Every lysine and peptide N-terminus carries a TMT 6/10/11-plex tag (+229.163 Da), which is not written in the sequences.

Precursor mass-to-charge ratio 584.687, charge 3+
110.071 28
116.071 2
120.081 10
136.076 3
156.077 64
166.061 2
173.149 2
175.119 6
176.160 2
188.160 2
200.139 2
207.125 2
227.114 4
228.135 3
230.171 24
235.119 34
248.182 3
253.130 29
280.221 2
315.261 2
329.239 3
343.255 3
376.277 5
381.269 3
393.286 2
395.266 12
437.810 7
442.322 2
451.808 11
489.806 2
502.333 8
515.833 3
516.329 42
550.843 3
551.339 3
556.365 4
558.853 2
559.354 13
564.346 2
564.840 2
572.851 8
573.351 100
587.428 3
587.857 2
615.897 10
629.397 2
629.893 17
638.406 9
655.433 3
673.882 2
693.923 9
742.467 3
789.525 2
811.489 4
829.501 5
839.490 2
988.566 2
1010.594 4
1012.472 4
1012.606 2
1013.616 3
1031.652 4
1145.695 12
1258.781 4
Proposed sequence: KTTIENIQLPH (very strong)
PTMs: only the fixed ones | Molecular formula: C73[13C]8H136N18[15N]2O22 | Bonds covered: 9 of 10 | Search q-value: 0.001 | Taxon: Homo sapiens | Precursor neutral mass: 1751.039 Da | Cleavage: one end was not made by the enzyme | Stretches of unproven order: none
Explained peaks: 110.071 imm H; 156.077 y1+; 200.139 int. NI-CO; 228.135 int. NI; 230.171 tag ion; 235.119 y2-H2O+; 253.130 y2+; 395.266 b3++; 451.808 b4++; 516.329 b5++; 564.346 b6-H2O++; 564.840 b6-NH3++; 573.351 b6++; 587.428 b1+; 629.893 b7++; 693.923 b8++; 789.525 b3+; 1031.652 b5+; 1145.695 b6+; 1258.781 b7+

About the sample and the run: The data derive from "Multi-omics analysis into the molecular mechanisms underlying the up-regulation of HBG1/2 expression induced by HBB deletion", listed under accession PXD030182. Derived from Homo sapiens. Sample details: strain: HUDEP2; material: cells; mixed conditions: wild type and HBB knockout. Proteolytic enzyme: trypsin. Spectra were acquired by HCD fragmentation; the instrument was LTQ Orbitrap.